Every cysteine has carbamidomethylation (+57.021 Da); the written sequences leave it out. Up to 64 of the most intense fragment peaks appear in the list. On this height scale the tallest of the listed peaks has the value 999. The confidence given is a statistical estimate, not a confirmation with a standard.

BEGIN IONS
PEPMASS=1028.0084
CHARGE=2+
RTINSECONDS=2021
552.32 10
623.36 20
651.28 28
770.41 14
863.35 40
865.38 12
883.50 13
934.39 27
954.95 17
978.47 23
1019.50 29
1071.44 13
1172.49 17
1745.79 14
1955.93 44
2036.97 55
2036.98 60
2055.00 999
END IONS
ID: VPLAGNAFITHAPDNCTEK
Confidence: almost certain, 99%
PTMs: only the fixed ones
Formula: C89H139N25O29S
Theoretical neutral mass: 2053.9891 Da
From protein: DUF3472 domain-containing protein (D1632_14290, A0A3M7LB49)
Taxon: Chryseobacterium nematophagum
Order not shown by the fragments: P2-L3, A4-N6, P13-D14, N15-E18
Explained peaks:
651.28,y(5)
863.35,y(7)
934.39,y(8)
1071.44,y(9)
1172.49,y(10)
1745.79,y(16)
1955.93,y(18)
978.47,y(18)²⁺
552.32,b(6)
623.36,b(7)
770.41,b(8)
883.50,b(9)
954.95,b(18)²⁺
1019.50,p-NH3²⁺
2055.00,p

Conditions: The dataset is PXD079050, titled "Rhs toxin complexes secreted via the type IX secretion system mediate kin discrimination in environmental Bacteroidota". Taxon: Chryseobacterium nematophagum. Sample details: material: culture supernatant (secreted proteins); genotype: wild type; time: overnight culture; extract: TCA precipitation. Digested with trypsin. MS instrument: timsTOF HT.